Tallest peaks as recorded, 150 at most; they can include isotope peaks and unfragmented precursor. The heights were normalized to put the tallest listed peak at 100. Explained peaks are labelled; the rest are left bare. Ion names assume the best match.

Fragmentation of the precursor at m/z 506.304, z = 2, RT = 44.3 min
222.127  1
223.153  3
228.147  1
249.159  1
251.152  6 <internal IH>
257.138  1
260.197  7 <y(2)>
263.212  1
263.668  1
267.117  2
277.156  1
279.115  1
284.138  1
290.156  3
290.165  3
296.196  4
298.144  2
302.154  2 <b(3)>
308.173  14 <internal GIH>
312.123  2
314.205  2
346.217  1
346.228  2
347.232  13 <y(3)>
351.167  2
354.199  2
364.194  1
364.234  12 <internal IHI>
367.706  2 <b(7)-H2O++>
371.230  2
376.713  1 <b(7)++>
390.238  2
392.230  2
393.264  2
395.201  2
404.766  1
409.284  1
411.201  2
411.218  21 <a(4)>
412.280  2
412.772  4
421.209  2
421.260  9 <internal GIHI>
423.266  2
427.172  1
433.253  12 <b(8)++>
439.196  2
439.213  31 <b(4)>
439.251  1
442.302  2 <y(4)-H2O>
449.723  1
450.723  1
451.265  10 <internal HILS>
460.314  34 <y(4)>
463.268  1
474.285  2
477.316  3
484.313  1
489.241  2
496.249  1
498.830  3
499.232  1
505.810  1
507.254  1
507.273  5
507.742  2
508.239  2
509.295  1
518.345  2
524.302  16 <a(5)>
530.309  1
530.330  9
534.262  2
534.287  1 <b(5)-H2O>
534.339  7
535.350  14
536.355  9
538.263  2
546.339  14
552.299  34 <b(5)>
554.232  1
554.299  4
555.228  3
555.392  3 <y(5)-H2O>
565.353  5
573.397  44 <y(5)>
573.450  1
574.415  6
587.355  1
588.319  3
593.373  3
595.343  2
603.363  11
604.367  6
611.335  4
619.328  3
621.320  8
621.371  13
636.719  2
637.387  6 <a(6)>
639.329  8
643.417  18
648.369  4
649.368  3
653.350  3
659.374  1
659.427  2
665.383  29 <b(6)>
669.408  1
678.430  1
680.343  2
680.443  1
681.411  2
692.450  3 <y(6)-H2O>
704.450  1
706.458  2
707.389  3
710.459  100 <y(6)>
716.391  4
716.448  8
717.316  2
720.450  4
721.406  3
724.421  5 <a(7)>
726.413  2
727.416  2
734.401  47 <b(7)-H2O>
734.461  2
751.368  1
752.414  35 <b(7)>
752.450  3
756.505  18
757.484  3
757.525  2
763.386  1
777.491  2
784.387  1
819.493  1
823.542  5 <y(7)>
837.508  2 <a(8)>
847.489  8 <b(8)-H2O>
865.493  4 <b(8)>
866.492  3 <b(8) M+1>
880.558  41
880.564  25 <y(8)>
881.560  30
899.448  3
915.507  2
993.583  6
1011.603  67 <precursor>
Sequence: MGIHILSIK
Estimated probability: 99%
Chemical formula: C46H82N12O11S | Calculated mass: 1010.5947 Da | Precursor neutral mass: 1010.593 Da

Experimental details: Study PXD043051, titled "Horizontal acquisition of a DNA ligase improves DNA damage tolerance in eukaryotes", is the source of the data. Species sampled: Adineta vaga. Recorded for this sample: material: whole animal soluble protein extract. Protease for the digest: trypsin. The measurements were made on timsTOF Pro.